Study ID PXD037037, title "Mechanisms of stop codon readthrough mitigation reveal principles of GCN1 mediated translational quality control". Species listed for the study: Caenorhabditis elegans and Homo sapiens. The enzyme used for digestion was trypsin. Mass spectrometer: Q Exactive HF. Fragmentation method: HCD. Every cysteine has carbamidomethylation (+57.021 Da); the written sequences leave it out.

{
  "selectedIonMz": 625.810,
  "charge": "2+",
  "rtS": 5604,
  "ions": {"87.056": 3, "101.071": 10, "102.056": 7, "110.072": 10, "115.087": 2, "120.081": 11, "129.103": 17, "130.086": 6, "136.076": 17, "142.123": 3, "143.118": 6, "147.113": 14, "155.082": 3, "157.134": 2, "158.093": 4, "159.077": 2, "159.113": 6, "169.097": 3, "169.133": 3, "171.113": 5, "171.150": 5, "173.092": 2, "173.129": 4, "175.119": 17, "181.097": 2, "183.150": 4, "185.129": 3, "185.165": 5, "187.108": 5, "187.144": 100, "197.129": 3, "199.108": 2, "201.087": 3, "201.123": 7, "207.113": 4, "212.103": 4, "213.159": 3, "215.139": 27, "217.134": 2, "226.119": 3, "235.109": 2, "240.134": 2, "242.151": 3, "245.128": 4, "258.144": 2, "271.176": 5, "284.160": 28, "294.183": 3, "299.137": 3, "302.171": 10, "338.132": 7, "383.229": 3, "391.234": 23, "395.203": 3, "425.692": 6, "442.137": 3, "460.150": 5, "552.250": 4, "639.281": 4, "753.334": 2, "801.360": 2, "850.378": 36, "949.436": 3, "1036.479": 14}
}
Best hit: TISVPN[+0.9840]SCPFK
Probability correct: 0.55
Also possible: none in contention
Peak labels: a2 187.144; y7 850.378; b3-H2O 284.160; b2 215.139; y3 391.234; y1-H2O 129.103; y9 1036.479; y1 147.113; imm. F 120.081; b3 302.171; internal IS 201.123; y7++ 425.692; internal SV-CO 159.113; y1-NH3 130.086; internal SV 187.108; internal PN[+0.9840]SC 460.150; internal IS-CO 173.129; internal PF 245.128; y2 294.183; internal SV-H2O 169.097; b2-H2O 197.129; b4-H2O 383.229; internal PF-CO 217.134